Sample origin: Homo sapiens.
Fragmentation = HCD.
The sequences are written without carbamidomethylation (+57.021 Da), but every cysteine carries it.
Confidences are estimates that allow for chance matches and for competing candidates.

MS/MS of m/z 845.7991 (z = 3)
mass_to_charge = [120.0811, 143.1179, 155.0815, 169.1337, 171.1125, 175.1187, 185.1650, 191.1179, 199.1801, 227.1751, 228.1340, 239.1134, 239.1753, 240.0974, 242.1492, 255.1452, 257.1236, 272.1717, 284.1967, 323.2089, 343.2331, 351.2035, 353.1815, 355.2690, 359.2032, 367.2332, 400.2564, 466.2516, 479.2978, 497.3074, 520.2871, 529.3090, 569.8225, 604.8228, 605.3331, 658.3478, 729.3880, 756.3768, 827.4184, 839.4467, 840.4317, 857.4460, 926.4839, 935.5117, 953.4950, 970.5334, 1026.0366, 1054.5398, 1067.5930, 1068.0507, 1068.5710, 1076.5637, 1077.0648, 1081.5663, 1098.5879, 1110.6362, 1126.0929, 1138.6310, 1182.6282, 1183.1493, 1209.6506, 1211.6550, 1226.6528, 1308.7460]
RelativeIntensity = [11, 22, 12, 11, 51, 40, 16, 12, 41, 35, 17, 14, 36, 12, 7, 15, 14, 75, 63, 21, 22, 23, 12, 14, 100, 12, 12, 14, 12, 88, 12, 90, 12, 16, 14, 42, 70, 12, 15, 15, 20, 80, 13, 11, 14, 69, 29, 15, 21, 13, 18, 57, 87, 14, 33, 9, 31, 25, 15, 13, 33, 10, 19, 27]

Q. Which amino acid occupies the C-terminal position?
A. R, arginine.

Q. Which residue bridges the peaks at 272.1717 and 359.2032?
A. With a residue mass of 87.0320, serine (S) matches the gap of 87.0315.

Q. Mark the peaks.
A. y1 175.1187; y2 272.1717; y3 359.2032; y5 529.3090; y6 658.3478; y7 729.3880; y8 857.4460; y9 970.5334; y10 1098.5879; y11 1226.6528; y23^2+ 1211.6550; y2-NH3 255.1452; y4-NH3^2+ 228.1340; y9-NH3 953.4950; y10-NH3 1081.5663; y11-H2O^2+ 604.8228; internal VA-CO 143.1179; internal VA 171.1125; internal QL 242.1492; internal QQ 257.1236

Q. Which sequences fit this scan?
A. LTARDVARGQAAVQQLQAEGLSPR (confidence 0.99)

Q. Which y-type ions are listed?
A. y1, y2, y3, y5, y6, y7, y8, y9, y10, y11 and y23.

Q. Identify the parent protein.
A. Carbonyl reductase [NADPH] 3 (CBR3, O75828), residues 35 to 58.

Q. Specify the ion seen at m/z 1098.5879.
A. m/z 1098.5879: y10, the last 10 residues (QLQAEGLSPR), charge 1+.